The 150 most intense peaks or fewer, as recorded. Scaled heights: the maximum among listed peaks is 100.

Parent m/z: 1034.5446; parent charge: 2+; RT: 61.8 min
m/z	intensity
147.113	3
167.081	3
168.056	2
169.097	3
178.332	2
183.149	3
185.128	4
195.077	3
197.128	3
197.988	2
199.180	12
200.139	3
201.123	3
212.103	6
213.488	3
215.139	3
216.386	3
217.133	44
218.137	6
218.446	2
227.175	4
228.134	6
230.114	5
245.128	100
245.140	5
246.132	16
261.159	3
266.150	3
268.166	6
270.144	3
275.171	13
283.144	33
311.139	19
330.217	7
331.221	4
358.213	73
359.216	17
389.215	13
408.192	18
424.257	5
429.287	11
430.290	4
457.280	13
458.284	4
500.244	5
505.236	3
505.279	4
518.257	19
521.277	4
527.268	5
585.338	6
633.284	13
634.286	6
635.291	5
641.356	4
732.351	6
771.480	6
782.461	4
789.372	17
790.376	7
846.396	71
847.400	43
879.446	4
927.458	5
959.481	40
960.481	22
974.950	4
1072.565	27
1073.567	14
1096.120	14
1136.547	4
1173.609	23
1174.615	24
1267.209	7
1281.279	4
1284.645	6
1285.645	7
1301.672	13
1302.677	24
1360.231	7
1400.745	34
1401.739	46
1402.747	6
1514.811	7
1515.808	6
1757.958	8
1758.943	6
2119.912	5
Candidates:
1) FYPFIVQTLLGGVDENGAK | confident, 98%
Chemical formula: C97H146N22O28
Share of listed intensity explained: 81%
Bonds covered: 15 of 18
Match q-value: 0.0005
Measured neutral mass: 2067.075 Da
Stretches of unproven order: F1-Y2, F4-I5, G17-A18
Peak identities: internal PF at 245.13 | internal PFI at 358.21 | y_9 at 846.40 | y_14 13C at 1401.74 | internal PF-CO at 217.13 | y_9 13C at 847.40 | y_10 at 959.48 | y_14 at 1400.75 | a_2 at 283.14 | y_11 at 1072.57 | y_12 13C at 1174.62 | y_12 at 1173.61 | y_10 13C at 960.48 | b_2 at 311.14 | y_5 at 518.26 | b_3 at 408.19 | y_8 at 789.37 | internal PFI 13C at 359.22 | internal PF 13C at 246.13 | y_11 13C at 1073.57 | y_3 at 275.17 | y_6 at 633.28 | internal PFIV at 457.28 | y_4 at 389.22 | y_13 at 1301.67 | internal LL-CO at 199.18 | y_17 at 1757.96 | y_8 13C at 790.38 | y_13-NH3 13C at 1285.65 | internal PF-CO 13C at 218.14 | internal PFIVQ at 585.34 | y_13-NH3 at 1284.65 | y_14 13C2 at 1402.75 | y_7 at 732.35 | internal VQ at 228.13 | y_6 13C at 634.29 | internal QT-H2O at 212.10 | y_5-H2O at 500.24 | internal QT at 230.11 | internal PFIV 13C at 458.28 | internal YPFI at 521.28 | internal LL at 227.18 | internal FI at 261.16 | y_2-NH3 at 201.12 | internal TL at 215.14 | internal TL-H2O at 197.13 | y_2-H2O at 200.14 | y_1 at 147.11

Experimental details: Experimental condition: organism: SEM1b microbial consortium (Ruminiclostridium thermocellum, Coprothermobacter proteolyticus, Methanothermobacter thermautotrophicus and others); material: cells from culture; medium: spruce cellulose medium; time: 13 h. Peptides were produced with trypsin as the protease. Acquisition: HCD on Q Exactive.